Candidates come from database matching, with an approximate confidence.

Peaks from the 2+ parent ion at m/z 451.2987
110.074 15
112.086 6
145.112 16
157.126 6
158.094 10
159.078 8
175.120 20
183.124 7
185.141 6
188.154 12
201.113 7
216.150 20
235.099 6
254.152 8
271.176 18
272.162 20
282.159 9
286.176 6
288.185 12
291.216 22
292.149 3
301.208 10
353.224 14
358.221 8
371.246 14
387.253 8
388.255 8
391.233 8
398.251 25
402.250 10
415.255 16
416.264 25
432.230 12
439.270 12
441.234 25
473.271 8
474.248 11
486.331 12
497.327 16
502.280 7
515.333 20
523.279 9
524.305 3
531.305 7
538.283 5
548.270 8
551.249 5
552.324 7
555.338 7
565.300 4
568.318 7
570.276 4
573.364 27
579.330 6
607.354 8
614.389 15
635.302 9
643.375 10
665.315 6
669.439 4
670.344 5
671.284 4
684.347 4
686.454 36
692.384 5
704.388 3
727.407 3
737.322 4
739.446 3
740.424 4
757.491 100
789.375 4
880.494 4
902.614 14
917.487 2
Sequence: (itraq4)-ALSVVLR
Probability: 0.99
Modifications: an iTRAQ 4-plex tag on the N-terminus
Precursor error: -5.5 ppm
Matched intensity: 32%
Cleavages seen: 6 of 6
Measured neutral mass: 900.583 Da
Annotation:
mz,ion
175.120,y1
486.331,y4
573.364,y5
686.454,y6
216.150,b1
416.264,b3
515.333,b4
614.389,b5
158.094,y1-NH3
271.176,y2-NH3
669.439,y6-NH3
398.251,b3-H2O
497.327,b4-H2O
188.154,a1
286.176,SVV internal
112.086,R-NH3 immonium

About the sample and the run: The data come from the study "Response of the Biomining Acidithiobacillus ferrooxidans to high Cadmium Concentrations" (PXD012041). Sample from Acidithiobacillus ferrooxidans ATCC 53993. Recorded for this sample: strain: ATCC 53993; material: cells; itraq mix: control (114), adapted to 100 mM CdSO4 (115), 60 min shock in 75 mM CdSO4 (116). Proteins were cut into peptides with trypsin. Analysis was carried out on TripleTOF 5600.